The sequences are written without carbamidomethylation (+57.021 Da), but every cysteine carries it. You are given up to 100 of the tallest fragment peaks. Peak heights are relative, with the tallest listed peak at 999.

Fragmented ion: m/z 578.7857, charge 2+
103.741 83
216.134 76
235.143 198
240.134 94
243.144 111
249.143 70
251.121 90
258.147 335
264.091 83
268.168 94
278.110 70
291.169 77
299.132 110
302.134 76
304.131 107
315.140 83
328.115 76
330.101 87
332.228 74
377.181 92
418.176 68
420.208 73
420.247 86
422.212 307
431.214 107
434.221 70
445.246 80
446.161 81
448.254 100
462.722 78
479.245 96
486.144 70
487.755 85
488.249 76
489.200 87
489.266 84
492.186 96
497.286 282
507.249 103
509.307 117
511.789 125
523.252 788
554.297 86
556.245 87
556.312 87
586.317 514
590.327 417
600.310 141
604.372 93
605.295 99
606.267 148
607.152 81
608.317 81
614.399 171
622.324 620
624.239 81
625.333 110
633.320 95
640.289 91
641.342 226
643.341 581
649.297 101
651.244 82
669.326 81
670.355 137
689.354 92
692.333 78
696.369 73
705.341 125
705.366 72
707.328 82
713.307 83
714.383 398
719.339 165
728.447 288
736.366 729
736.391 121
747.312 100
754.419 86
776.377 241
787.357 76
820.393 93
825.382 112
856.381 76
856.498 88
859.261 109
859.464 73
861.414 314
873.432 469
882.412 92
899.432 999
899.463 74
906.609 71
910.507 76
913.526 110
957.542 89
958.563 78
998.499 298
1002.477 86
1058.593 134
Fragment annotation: y3 +GSK (291.17), y4 +M (422.21), y5 +T (523.25), y6 +V (622.32), y7 +N (736.37), y8 +Y (899.43), y9 +V (998.50), b3 +GTV (258.15), y2-H2O (216.13), y6-NH3 (605.30), y7-NH3 (719.34), y8-NH3 (882.41), b3-H2O (240.13), internal VYN (377.18)
Best match: GTVYNVTMGSK
ID confidence: confident
Chemical formula: C49H81N13O17S
Calculated mass: 1155.5594 Da
Error: -2.2 ppm
Explained intensity: 31%
Backbone bonds with an ion: 7 of 10
From protein: Cytochrome P450 regulator dap1 (dap1, O13995)
Protein's organism: Schizosaccharomyces pombe
Measured neutral mass: 1155.557 Da

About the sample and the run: Taxonomy: Schizosaccharomyces pombe 927. Recorded for this sample: material: mitochondria; extract: anti-cMyc immunoprecipitate. Peptides were produced with trypsin as the protease. Mass spectrometer: timsTOF Pro.